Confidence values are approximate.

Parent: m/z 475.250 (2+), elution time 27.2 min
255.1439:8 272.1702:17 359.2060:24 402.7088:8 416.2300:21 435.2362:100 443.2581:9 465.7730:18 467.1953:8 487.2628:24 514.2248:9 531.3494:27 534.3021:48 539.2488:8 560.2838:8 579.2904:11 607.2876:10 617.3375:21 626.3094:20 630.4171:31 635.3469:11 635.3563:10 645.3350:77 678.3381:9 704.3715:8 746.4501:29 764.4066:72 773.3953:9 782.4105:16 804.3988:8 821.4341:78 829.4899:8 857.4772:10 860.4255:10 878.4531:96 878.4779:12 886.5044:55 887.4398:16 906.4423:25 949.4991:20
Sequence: unassigned
Observed mass: 948.485 Da

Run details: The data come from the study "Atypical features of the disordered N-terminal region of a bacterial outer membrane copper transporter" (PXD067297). Sample organism: Caulobacter vibrioides NA1000. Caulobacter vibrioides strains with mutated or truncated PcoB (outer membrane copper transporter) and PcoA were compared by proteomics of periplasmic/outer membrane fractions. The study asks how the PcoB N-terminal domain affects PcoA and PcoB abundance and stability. Sample details: strain: NA1000; medium: PYE. enzyme=trypsin. What were the spectra measured on? timsTOF Pro.